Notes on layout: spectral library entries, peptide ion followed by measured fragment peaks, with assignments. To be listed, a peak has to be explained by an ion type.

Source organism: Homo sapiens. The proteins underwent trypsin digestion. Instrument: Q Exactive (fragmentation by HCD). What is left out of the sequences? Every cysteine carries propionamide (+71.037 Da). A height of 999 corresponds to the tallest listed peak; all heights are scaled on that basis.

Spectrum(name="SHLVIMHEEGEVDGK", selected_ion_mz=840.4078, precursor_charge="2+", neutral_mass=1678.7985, peakList=[(129.10,101,"y1-H2O"),(147.11,58,"y1"),(186.12,46,"y2-H2O"),(197.10,91,"a2"),(204.13,314,"y2"),(225.10,999,"b2"),(319.16,203,"y3"),(320.17,74,"b3-H2O"),(338.18,861,"b3"),(409.26,50,"a4"),(418.23,82,"y4"),(437.25,379,"b4"),(550.34,162,"b5"),(604.30,106,"y6"),(631.80,50,"b11^2"),(681.38,62,"b6"),(733.34,116,"y7"),(862.38,118,"y8"),(947.48,57,"b8"),(999.44,228,"y9"),(1130.48,256,"y10"),(1243.57,202,"y11"),(1262.59,67,"b11"),(1342.63,195,"y12"),(1455.72,128,"y13"),(1476.68,58,"b13")])
Confidence in the match: 0.99